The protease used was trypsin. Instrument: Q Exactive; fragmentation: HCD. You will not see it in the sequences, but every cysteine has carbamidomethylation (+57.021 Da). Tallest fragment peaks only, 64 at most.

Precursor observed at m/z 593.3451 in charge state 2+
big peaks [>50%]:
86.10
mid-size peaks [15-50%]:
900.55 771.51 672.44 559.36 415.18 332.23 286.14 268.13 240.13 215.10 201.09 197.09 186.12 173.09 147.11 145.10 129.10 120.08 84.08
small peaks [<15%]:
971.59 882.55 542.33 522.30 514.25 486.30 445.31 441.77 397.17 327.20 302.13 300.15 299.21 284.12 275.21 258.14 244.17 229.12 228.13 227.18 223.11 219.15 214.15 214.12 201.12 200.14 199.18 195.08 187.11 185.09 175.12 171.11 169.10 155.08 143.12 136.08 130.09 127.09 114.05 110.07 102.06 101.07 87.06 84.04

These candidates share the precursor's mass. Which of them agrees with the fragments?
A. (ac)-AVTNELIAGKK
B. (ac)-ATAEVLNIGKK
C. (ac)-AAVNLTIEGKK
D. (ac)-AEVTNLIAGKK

(ac)-ATAEVLNIGKK, listed as B. b and y ions matched in the spectrum: 4 for A, 15 for B, 5 for C and 4 for D.

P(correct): 99%
What each peak is: 84.04 Imm-E-H2O; 84.08 Imm-K-NH3; 86.10 Imm-L/I; 87.06 Imm-N; 102.06 Imm-E; 114.05 b1; 129.10 y1-H2O; 130.09 y1-NH3; 143.12 int. IG-CO; 145.10 int. TA-CO; 147.11 y1; 155.08 int. TA-H2O; 171.11 int. IG; 173.09 int. TA; 186.12 int. GK; 187.11 a2; 197.09 b2-H2O; 200.14 int. LN-CO; 201.09 int. AE; 201.12 int. EV-CO; 215.10 b2; 228.13 int. LN; 229.12 int. EV; 258.14 a3; 268.13 b3-H2O; 275.21 y2; 284.12 int. TAE-H2O; 286.14 b3; 299.21 int. IGK; 300.15 int. AEV; 302.13 int. TAE; 327.20 int. VLN; 332.23 y3; 397.17 b4-H2O; 415.18 b4; 441.77 y8-H2O²⁺; 445.31 y4; 486.30 y9²⁺; 514.25 b5; 542.33 y5-NH3; 559.36 y5; 672.44 y6; 771.51 y7; 882.55 y8-H2O; 900.55 y8; 971.59 y9